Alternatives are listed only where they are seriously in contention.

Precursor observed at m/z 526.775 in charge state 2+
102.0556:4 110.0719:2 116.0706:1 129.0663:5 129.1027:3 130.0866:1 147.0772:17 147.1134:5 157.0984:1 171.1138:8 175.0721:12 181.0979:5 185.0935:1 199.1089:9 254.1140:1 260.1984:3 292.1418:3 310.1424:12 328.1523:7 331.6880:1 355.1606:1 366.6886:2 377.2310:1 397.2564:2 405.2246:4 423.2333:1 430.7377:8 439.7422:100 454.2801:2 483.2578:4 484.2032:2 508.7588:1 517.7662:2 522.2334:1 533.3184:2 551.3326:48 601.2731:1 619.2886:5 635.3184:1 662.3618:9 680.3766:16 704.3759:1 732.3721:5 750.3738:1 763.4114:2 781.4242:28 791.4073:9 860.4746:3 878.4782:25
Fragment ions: y1 (147.1134) | y2 (260.1984) | y3 (397.2564) | y4 (454.2801) | y5 (551.3326) | y6 (680.3766) | y7 (781.4242) | y8 (878.4782) | y8++ (439.7422) | y9++ (483.2578) | b2 (175.0721) | y1-H2O (129.1027) | y1-NH3 (130.0866) | y6-H2O (662.3618) | y6-H2O++ (331.6880) | y7-H2O (763.4114) | y8-H2O (860.4746) | y8-H2O++ (430.7377) | b3-H2O (254.1140) | b4-H2O (355.1606) | b5-H2O (484.2032) | a2 (147.0772) | precursor-H2O++ (517.7662) | internal-SP-CO (157.0984) | internal-PT-CO (171.1138) | internal-PT-H2O (181.0979) | internal-SP (185.0935) | internal-PT (199.1089) | internal-PGH (292.1418) | internal-PTE-H2O (310.1424) | internal-PTE (328.1523) | internal-PGHL (405.2246) | internal-PTEPGH (619.2886) | imm E (102.0556) | imm H (110.0719)
Candidate: SSPTEPGHLK (prob. 99%)
PTMs: none | Share of listed intensity explained: 92% | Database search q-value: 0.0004 | Measured neutral mass: 1051.535 Da | Peptide ends: one end was not made by the enzyme | Order taken from the database: none

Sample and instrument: Species of origin: Desulfofundulus sp. TPOSR. Conditions of this sample: strain: TPOSR (DSM 110707); genome: GCF_011393055.1; material: cells; time: mid-exponential phase. Peptides were produced with trypsin as the protease. MS instrument: Orbitrap Exploris 480 | fragmentation: HCD.